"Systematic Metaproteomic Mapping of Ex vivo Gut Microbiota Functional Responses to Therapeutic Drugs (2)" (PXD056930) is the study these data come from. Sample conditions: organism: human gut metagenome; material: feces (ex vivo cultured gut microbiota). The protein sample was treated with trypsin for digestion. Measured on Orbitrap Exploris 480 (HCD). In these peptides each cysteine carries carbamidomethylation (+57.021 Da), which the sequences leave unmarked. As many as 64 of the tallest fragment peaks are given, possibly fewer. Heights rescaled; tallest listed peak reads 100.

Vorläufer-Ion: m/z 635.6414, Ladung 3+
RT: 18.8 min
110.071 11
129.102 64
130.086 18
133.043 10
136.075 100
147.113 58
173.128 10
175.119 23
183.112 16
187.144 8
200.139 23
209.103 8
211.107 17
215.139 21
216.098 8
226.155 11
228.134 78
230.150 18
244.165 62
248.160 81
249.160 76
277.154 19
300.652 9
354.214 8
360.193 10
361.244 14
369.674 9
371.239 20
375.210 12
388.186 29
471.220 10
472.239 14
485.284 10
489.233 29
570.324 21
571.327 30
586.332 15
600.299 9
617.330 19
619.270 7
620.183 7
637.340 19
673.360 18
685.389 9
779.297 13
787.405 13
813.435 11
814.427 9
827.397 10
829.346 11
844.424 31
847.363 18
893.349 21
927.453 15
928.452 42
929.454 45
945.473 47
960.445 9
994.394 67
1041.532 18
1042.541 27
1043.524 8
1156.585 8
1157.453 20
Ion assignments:
175.119 y1
371.239 y3
485.284 y4
586.332 y5
673.360 y6
787.405 y7
844.424 y8
945.473 y9
472.239 b4
600.299 b5
300.652 b5^2+
847.363 b7
960.445 b8
354.214 y3-17
827.397 y8-17
927.453 y9-18
928.452 y9-17
1041.532 y10-17
829.346 b7-18
230.150 a2
133.043 C(cam) immonium
929.454 y9-17 isotope
Peptide candidates:
  KEDVQCSITGNSTNPVR (99%)
PTMs: only the fixed ones | Molecular formula: C76H129N25O30S | Theoretical neutral mass: 1903.9058 Da | Error: -1.8 ppm | Backbone bonds with an ion: 11 of 16 | Measured neutral mass: 1903.902 Da | Residues the ladder does not order: K1-V4, C6-S7, P15-V16